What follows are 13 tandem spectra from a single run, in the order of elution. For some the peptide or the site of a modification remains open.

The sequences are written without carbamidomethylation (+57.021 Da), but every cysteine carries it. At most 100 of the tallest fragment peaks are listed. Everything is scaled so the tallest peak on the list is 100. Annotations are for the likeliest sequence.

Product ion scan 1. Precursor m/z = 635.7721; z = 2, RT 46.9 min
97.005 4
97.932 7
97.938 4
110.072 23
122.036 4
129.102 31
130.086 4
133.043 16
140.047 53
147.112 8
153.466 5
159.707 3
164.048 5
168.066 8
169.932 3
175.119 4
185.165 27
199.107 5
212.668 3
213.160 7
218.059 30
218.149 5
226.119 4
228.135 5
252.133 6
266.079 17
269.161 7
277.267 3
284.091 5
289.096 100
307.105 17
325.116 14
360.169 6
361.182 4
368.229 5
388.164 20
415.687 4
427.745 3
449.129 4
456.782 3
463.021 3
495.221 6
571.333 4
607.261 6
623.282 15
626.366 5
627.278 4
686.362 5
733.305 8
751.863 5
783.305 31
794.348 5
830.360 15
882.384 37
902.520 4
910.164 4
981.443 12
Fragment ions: y1 +K at 147.11; y4 +CST at 495.22; y6 +GA at 623.28; y7 +C at 783.31; y8 +V at 882.38; y9 +V at 981.44; b2 +CG at 218.06; b3 +A at 289.10; b4 +V at 388.16; y1-H2O at 129.10; y1-NH3 at 130.09; a1 at 133.04; a4 at 360.17; internal GAV at 228.14; internal CGAC at 449.13
Proposed peptides:
- CGAVVCGACSTK isolated at M+1	almost certain
Calculated monoisotopic mass: 1268.5312 Da
Bonds covered: 7 of 11
Source protein: Pleckstrin homology domain-containing family F member 2 (NEMVEDRAFT_v1g229912, A7SCW3)
Observed mass: 1269.530 Da (M+1 peak)

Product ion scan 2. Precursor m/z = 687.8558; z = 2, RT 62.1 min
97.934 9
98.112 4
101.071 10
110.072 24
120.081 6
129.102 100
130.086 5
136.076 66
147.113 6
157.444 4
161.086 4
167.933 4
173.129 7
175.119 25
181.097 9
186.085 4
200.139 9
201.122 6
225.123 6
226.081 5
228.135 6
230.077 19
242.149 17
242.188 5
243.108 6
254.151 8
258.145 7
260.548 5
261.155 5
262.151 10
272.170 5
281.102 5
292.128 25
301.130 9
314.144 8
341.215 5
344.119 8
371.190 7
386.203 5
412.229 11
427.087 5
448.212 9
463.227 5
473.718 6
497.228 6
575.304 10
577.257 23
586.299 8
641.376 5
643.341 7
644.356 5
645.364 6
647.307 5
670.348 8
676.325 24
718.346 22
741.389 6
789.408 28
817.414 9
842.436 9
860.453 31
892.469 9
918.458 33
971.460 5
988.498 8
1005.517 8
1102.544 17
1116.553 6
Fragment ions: y1 +R at 175.12; y4 +SGE at 448.21; y5 +E at 577.26; y6 +V at 676.33; y7 +L at 789.41; y8 +A at 860.45; y9 +Q at 988.50; y10 +N at 1102.54; b4 at 386.20; y8-H2O at 842.44; b3-H2O at 254.15; internal NQA at 314.14; imm(Q) at 101.07
Proposed peptides:
- ASINQALVESGER isolated at M+1	almost certain
Calculated monoisotopic mass: 1372.6947 Da
Bonds covered: 8 of 12
Source protein: Transcription and mRNA export factor ENY2 (NEMVEDRAFT_v1g242695, A7S403)
Observed mass: 1373.697 Da (M+1 peak)

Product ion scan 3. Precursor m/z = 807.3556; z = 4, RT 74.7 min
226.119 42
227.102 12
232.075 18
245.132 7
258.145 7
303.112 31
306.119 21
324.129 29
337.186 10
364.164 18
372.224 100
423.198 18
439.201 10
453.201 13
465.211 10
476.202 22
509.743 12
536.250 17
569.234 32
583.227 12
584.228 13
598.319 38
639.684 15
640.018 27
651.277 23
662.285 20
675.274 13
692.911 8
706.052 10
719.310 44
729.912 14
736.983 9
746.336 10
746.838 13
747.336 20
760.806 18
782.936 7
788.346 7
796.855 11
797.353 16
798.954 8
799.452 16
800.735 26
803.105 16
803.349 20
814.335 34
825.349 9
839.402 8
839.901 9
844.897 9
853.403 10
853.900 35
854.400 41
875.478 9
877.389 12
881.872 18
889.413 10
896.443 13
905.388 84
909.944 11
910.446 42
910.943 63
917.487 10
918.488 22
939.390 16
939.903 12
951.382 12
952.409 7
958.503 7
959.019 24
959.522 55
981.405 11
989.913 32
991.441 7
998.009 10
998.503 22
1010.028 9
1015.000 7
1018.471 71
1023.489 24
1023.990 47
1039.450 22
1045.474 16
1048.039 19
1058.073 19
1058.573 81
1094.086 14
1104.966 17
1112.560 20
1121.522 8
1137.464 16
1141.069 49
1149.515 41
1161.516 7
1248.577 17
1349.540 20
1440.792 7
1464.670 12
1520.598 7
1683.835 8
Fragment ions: y3 +CGK at 364.16; y4 +T at 465.21; y5 +A at 536.25; y6 +D at 651.28; y7 +Y at 814.34; y8^2 +H at 476.20; y10 +GE at 1137.46; y10^2 at 569.23; y12 +PD at 1349.54; y12^2 at 675.27; y14 +GN at 1520.60; y14^2 at 760.81; y16^2 +NK at 881.87; y17^2 +D at 939.39; y18^2 +T at 989.91; y19^2 +V at 1039.45; y20^2 +M at 1104.97; y20^3 at 736.98; y21^2 +L at 1161.52; b5 at 662.29; b6 +G at 719.31; b7 +W at 905.39; b7^2 at 453.20; b8 +L at 1018.47; b8^2 at 509.74; b9 +M at 1149.52; b10 +V at 1248.58; b12 +TD at 1464.67; b14^2 +NK at 853.90; b18^2 at 1045.47; y18-NH3^2 at 981.41; b14-H2O^2 at 844.90; a7 at 877.39; a9 at 1121.52; precursor-NH3^4 at 803.11; internal GEH-H2O at 306.12; internal GEH at 324.13; precursor-NH3^4 isotope at 803.35; b14^2 isotope at 854.40
Proposed peptides:
- RFENDGWLMVTDNKGNPDGEHYDATCGK	more likely than not
Observed mass: 3225.393 Da

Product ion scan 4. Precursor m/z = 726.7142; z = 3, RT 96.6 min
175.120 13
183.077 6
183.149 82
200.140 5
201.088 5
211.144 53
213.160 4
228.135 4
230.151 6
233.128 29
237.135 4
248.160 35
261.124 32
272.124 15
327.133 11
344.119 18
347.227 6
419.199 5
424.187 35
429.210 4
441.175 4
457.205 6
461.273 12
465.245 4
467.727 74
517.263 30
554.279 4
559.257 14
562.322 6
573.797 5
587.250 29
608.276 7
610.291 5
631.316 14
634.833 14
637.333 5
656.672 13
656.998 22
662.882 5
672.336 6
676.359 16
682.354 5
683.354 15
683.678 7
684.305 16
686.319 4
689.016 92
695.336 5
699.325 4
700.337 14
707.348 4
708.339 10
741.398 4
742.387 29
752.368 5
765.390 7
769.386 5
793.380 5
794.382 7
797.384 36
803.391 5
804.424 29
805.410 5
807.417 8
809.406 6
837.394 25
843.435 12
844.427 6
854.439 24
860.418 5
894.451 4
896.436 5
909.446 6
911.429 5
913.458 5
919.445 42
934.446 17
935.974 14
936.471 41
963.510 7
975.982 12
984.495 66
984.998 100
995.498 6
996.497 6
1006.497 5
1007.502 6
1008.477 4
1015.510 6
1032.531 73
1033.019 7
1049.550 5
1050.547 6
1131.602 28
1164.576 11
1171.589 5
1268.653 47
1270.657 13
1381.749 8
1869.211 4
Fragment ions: none
Proposed peptides: unassigned
Observed mass: 2177.121 Da

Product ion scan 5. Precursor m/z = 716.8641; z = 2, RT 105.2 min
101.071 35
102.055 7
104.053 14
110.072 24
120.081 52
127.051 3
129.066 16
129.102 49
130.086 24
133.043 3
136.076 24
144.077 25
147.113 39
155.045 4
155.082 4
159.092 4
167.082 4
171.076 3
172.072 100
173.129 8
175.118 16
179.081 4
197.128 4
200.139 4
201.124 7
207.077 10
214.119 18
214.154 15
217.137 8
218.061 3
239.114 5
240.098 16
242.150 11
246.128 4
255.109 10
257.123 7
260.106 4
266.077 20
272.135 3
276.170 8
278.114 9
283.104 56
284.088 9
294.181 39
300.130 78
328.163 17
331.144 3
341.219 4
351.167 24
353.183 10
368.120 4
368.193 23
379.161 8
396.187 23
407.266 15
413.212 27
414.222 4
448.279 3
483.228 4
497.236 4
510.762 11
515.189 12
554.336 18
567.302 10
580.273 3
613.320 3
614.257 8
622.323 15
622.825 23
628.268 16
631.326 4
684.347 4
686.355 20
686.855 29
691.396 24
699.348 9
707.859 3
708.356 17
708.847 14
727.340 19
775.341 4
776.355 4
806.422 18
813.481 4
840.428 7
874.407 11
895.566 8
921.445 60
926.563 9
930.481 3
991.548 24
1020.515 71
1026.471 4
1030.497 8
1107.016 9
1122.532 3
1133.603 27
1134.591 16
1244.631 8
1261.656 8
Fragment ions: y1 +K at 147.11; y2 +F at 294.18; y3 +L at 407.27; y4 +F at 554.34; y5 +H at 691.40; y6 +D at 806.42; y7 +D at 921.45; y8 +V at 1020.52; y8^2 at 510.76; y9 +L at 1133.60; y9^2 at 567.30; y10 +Q at 1261.66; y10^2 at 631.33; b1 +[+43.0058]-Q at 172.07; b2 +Q at 300.13; b3 +L at 413.21; b8 at 1026.47; y1-H2O at 129.10; y1-NH3 at 130.09; y2-H2O at 276.17; y10-NH3 at 1244.63; y10-H2O^2 at 622.32; y10-NH3^2 at 622.83; b2-NH3 at 283.10; b3-NH3 at 396.19; b9-NH3 at 1122.53; a1 at 144.08; a2 at 272.14; precursor-H2O^2 at 707.86; precursor-NH3^2 at 708.36; internal QL-CO at 214.15; internal QL at 242.15; internal QLV at 341.22; internal DDH at 368.12; internal DDHF at 515.19; imm(Q) at 101.07; imm(H) at 110.07; imm(F) at 120.08
Proposed peptides:
- [+43.0058]-QQLVDDHFLFK	highly likely
Calculated monoisotopic mass: 1431.7147 Da
Bonds covered: 10 of 10
Observed mass: 1431.714 Da

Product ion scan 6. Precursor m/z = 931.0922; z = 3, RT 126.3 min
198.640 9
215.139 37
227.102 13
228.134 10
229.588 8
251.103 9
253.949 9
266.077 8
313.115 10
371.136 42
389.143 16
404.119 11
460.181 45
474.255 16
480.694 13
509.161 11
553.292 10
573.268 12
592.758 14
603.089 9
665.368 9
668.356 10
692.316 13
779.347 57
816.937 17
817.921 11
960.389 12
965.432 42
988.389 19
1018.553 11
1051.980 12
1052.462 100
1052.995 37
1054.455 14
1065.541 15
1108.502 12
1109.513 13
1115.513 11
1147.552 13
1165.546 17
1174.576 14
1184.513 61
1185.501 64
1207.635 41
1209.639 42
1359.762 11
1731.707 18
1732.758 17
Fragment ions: y6 at 692.32; y7 +S at 779.35; y8 +W at 965.43; y9 +S at 1052.46; y10 +L at 1165.55; b6 at 665.37; y18-NH3^2 at 1054.46
Proposed peptides:
- SLGFFLQCNPETETLSWSCQASAR isolated at M+2	about even
- SLGFFLQCN[+0.9840]PETETLSWSCQASAR isolated at M+1	less likely
- SLGFFLQ[+0.9840]CNPETETLSWSCQASAR isolated at M+1	less likely
Source protein: Ubiquitin carboxyl-terminal hydrolase 7 (NEMVEDRAFT_v1g172482, A7SNG8)
Observed mass: 2790.255 Da (M+2 peak)

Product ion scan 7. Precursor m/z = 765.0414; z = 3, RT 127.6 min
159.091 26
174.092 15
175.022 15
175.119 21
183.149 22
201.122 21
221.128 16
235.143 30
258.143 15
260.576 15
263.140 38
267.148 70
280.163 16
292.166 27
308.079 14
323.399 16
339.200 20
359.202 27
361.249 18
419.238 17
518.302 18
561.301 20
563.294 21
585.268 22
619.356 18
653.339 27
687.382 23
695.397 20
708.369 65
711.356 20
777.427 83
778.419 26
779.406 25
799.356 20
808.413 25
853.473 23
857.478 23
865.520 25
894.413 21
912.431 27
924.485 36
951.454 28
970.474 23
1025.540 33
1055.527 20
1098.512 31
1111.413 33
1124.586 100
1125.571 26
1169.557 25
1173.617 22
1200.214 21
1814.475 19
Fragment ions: y1 +R at 175.12; y3 +ML at 419.24; y4 +V at 518.30; y5 +T at 619.36; y7 +GT at 777.43; y8 +F at 924.49; y9 +T at 1025.54; b2 +VY at 263.14; y10-NH3^2 at 561.30; a2 at 235.14
Proposed peptides:
- VYATGTEDMDALTFGTTVMLR isolated at M+1	highly likely
Calculated monoisotopic mass: 2291.0814 Da
Bonds covered: 8 of 20
Source protein: Flap endonuclease 1 (FEN1, A7RRJ0)
Observed mass: 2292.102 Da (M+1 peak)

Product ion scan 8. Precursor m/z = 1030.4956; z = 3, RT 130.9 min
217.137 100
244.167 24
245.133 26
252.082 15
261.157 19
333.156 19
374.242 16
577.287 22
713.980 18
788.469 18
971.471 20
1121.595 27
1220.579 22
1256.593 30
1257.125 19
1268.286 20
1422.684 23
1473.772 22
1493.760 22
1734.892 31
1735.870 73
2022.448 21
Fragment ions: y2 +NK at 261.16; y3 +L at 374.24; y4^2 +I at 244.17; y14 at 1734.89; y20^2 at 1220.58; b2 +IM at 245.13; b5 +FNA at 577.29; a2 at 217.14; internal FNA at 333.16
Proposed peptides:
- IMFNAAMCAETLPYYKDYGFDVILNK isolated at M+2	highly likely
Calculated monoisotopic mass: 3086.4592 Da
Bonds covered: 7 of 25
Source protein: Glutathione reductase (NEMVEDRAFT_v1g164144, A7RYC0)
Observed mass: 3088.465 Da (M+2 peak)

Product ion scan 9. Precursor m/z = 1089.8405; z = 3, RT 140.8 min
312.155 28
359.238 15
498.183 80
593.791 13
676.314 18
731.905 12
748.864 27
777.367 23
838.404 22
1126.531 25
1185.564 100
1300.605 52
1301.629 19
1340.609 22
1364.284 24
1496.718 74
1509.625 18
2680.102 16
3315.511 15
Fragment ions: y3 +ALR at 359.24; y10 at 1185.56; y11 +D at 1300.61; y13 +PV at 1496.72; y13^2 at 748.86; b16 at 1509.63; internal PVD at 312.16
Proposed peptides:
- SSSAFGGSVEDIAGEDFLPVDPGCYYSVALR isolated at M+2	about even
Observed mass: 3266.500 Da (M+2 peak)

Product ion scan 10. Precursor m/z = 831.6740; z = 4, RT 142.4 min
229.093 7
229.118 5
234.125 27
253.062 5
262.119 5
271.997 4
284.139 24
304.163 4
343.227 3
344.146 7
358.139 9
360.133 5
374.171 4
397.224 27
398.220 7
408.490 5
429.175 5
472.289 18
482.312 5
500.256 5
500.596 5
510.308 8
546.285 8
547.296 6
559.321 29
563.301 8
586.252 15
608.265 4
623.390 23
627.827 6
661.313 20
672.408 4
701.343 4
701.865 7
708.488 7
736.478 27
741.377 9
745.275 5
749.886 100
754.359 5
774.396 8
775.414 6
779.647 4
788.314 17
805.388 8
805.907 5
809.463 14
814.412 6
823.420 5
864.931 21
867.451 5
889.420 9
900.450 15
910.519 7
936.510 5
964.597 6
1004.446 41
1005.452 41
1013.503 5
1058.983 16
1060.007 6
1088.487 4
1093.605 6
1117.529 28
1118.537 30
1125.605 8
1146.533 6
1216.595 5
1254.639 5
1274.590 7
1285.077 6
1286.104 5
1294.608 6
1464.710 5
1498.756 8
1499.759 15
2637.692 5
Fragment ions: y4 at 472.29; y5 +S at 559.32; y6 +L at 672.41; y7 +H at 809.46; y8 +T at 910.52; y10 +SQ at 1125.61; y10^2 at 563.30; y11 +E at 1254.64; y11^2 at 627.83; y13 +PF at 1498.76; y13^2 at 749.89; y13^3 at 500.26; y14^2 +E at 814.41; y15^2 +T at 864.93; y16^2 +A at 900.45; y19^2 +DSD at 1058.98; b5 at 623.39; b6 +L at 736.48; b9 +PEM at 1093.61; y13-NH3^2 at 741.38; y14-H2O^2 at 805.39; y14-NH3^2 at 805.91; y23-H2O^2 at 1285.08; internal ID at 229.12; internal PW at 284.14; internal EPF at 374.17; internal LPW at 397.22; internal LLPW at 510.31; internal PEMID at 586.25; internal PWLPEM at 754.36; y13 isotope at 1499.76
Proposed peptides:
- LLLPWLPEMIDSDATEPFESQTHLSPTVR isolated at M+1	almost certain
Calculated monoisotopic mass: 3321.6591 Da
Bonds covered: 15 of 28
Source protein: Uncharacterized protein (NEMVEDRAFT_v1g235305, A7SDG1)
Observed mass: 3322.667 Da (M+1 peak)

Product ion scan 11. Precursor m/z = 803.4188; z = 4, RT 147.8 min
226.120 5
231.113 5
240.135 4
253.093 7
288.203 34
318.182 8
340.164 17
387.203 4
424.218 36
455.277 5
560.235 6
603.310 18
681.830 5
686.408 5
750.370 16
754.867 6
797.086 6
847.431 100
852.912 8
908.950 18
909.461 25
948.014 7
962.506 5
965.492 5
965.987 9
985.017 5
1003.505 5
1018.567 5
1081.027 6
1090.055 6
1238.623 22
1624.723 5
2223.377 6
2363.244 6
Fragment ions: y2 +LR at 288.20; y5 +AED at 603.31; y7 +PF at 847.43; y7^2 at 424.22; b3 +LGF at 318.18; b15^2 at 908.95; b16^2 +L at 965.49; b18-NH3^2 at 1081.03; internal CLL at 387.20; internal PFAED at 560.24; b16^2 isotope at 965.99
Proposed peptides:
- LGFLSPHIKEEYECLLFTALPFAEDLR isolated at M+2	highly likely
Calculated monoisotopic mass: 3207.6315 Da
Bonds covered: 6 of 26
Source protein: Ku domain-containing protein (NEMVEDRAFT_v1g245417, A7SI21)
Observed mass: 3209.646 Da (M+2 peak)

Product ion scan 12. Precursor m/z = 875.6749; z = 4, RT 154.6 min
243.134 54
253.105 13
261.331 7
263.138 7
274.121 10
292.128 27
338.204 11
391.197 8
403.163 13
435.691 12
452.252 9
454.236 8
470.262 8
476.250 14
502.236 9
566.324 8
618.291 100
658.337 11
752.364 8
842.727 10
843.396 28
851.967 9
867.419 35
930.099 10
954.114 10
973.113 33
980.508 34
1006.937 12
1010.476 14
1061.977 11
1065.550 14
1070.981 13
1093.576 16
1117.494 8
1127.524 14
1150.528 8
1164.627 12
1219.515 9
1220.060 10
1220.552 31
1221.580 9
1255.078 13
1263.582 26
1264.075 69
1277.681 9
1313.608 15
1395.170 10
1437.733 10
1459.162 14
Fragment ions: y5 at 618.29; y7^2 +HD at 435.69; y9 +YW at 1219.52; y16^2 at 1006.94; y17^2 +Q at 1070.98; y18^2 +I at 1127.52; y19^2 +W at 1220.55; y20^2 +S at 1264.08; y21^2 +V at 1313.61; y23^3 +AY at 954.11; y24^2 +G at 1459.16; y24^3 at 973.11; b2 +EL at 243.13; b4 +LN at 470.26; y17-H2O^2 at 1061.98; y20-H2O^2 at 1255.08; b3-H2O at 338.20; b4-H2O at 452.25; b5-NH3 at 566.32; internal YV at 263.14; internal SW at 274.12; internal GAY at 292.13; internal GAYV at 391.20
Proposed peptides:
- ELLNIGAYVSWIQDHLVQ[+0.9840]AEYWHDPMNEK	about even
- ELLNIGAYVSWIQ[+0.9840]DHLVQAEYWHDPMNEK	less likely
Observed mass: 3498.670 Da

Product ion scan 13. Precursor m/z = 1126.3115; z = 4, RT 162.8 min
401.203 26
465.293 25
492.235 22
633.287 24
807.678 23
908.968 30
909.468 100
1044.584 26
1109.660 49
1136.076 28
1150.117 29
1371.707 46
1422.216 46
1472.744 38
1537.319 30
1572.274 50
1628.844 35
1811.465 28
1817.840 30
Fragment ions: y20^2 at 1150.12; y24^2 at 1371.71; y25^2 +T at 1422.22; y26^2 +T at 1472.74; y28^2 +AQ at 1572.27; y29^2 +I at 1628.84; b4 at 401.20
Proposed peptides:
- ATDLWSETENVIAQTTDNVDVYNILIHN[+0.9840]APDFPKFPSLGR	less likely
- ATDLWSETENVIAQTTDNVDVYN[+0.9840]ILIHNAPDFPKFPSLGR	less likely
Observed mass: 4501.217 Da

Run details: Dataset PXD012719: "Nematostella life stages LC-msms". The sample comes from Nematostella vectensis. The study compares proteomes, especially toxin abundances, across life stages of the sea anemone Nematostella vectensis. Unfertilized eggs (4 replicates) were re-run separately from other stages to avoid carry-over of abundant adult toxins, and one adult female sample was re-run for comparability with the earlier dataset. Digestion of the proteins employed trypsin. Mass spectrometer: Q Exactive. Fragmentation method: HCD.